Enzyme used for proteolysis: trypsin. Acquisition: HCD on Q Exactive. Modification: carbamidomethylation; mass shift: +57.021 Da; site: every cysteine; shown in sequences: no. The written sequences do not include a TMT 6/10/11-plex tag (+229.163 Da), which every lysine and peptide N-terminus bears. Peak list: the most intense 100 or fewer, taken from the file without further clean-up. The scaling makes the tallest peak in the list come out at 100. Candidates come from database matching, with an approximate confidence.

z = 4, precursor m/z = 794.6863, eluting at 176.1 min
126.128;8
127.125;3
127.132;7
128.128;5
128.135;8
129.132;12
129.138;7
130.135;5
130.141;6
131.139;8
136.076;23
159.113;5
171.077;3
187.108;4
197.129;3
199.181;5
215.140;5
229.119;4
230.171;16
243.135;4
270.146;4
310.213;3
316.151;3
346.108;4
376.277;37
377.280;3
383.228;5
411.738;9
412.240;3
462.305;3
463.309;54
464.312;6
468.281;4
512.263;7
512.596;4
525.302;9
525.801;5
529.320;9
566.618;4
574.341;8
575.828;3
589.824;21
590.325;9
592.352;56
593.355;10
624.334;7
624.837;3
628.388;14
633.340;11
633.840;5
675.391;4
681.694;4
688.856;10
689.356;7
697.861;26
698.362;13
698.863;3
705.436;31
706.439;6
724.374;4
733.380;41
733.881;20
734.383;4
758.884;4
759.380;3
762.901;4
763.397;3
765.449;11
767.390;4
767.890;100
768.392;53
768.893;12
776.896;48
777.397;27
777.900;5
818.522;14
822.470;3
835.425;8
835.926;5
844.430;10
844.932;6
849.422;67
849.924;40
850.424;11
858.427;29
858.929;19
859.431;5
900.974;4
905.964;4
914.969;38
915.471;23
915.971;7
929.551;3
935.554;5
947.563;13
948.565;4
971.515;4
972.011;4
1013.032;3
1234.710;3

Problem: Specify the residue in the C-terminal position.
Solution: Lysine, i.e. K.

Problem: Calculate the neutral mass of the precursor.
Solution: M = (m/z − 1.00728) × 4 = 3174.716 Da.

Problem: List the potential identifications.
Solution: EAVVHGLNESEASYLITSVELLESK
ID confidence: confident

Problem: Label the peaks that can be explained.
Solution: 376.277 (y1) | 463.309 (y2) | 592.352 (y3) | 705.436 (y4) | 818.522 (y5) | 947.563 (y6) | 1234.710 (y9) | 529.320 (b3) | 628.388 (b4) | 765.449 (b5) | 383.228 (b5++) | 822.470 (b6) | 411.738 (b6++) | 935.554 (b7) | 468.281 (b7++) | 525.302 (b8++) | 589.824 (b9++) | 633.340 (b10++) | 697.861 (b11++) | 733.380 (b12++) | 776.896 (b13++) | 858.427 (b14++) | 914.969 (b15++) | 971.515 (b16++) | 574.341 (y3-H2O) | 929.551 (y6-H2O) | 624.334 (b10-H2O++) | 688.856 (b11-H2O++) | 724.374 (b12-H2O++) | 767.890 (b13-H2O++) | 849.422 (b14-H2O++) | 905.964 (b15-H2O++) | 1013.032 (b17-H2O++) | 159.113 (int. SV-CO) | 187.108 (int. SV) | 197.129 (int. IT-H2O) | 215.140 (int. IT) | 229.119 (int. VE) | 243.135 (int. EL) | 316.151 (int. SVE) | 136.076 (imm. Y) | 230.171 (intact tag) | 126.128 (reporter) | 127.125 (reporter) | 127.132 (reporter) | 128.128 (reporter) | 128.135 (reporter) | 129.132 (reporter) | 129.138 (reporter) | 130.135 (reporter) | 130.141 (reporter) | 131.139 (reporter) | 377.280 (y1 isotope) | 412.240 (b6++ isotope) | 464.312 (y2 isotope) | 525.801 (b8++ isotope) | 590.325 (b9++ isotope) | 593.355 (y3 isotope) | 624.837 (b10-H2O++ isotope) | 633.840 (b10++ isotope) | 689.356 (b11-H2O++ isotope) | 698.362 (b11++ isotope) | 698.863 (b11++ 2nd isotope) | 706.439 (y4 isotope) | 733.881 (b12++ isotope) | 734.383 (b12++ 2nd isotope) | 768.392 (b13-H2O++ isotope) | 768.893 (b13-H2O++ 2nd isotope) | 777.397 (b13++ isotope) | 777.900 (b13++ 2nd isotope) | 849.924 (b14-H2O++ isotope) | 850.424 (b14-H2O++ 2nd isotope) | 858.929 (b14++ isotope) | 859.431 (b14++ 2nd isotope) | 915.471 (b15++ isotope) | 915.971 (b15++ 2nd isotope) | 948.565 (y6 isotope) | 972.011 (b16++ isotope)

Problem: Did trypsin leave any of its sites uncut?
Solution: None present.

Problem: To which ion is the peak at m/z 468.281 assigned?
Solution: At m/z 468.281 the ion is b7++, which denotes the first 7 residues (EAVVHGL), charge 2+.

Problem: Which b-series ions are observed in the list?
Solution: b3, b4, b5, b6, b7, b8, b9, b10, b11, b12, b13, b14, b15 and b16.